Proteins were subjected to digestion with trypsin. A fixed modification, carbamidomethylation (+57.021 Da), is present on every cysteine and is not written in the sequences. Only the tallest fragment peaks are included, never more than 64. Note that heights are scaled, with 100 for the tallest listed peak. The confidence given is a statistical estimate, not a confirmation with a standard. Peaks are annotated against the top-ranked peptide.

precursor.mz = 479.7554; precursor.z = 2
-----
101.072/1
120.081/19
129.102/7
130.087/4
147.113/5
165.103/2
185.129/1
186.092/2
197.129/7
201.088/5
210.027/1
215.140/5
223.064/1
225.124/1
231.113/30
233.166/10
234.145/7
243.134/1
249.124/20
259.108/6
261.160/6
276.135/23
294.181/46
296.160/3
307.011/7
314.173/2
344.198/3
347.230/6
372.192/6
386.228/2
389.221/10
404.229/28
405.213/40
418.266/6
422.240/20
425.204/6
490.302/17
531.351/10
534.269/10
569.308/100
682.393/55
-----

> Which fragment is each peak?
mz,ion
147.11,y1 +K
294.18,y2 +F
422.24,y3 +Q
569.31,y4 +F
682.39,y5 +L
129.10,y1-H2O
130.09,y1-NH3
404.23,y3-H2O
405.21,y3-NH3
259.11,b2-H2O
372.19,b3-H2O
249.12,a2
233.17,internal FL-CO
261.16,internal FL
276.14,internal FQ
389.22,internal LFQ
101.07,immonium Q
120.08,immonium F

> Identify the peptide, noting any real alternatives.
EFLFQFK
Confidence in the match: 0.99

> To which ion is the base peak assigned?
What appears at m/z 569.308 is y4, namely the last 4 residues (FQFK), charge 1+.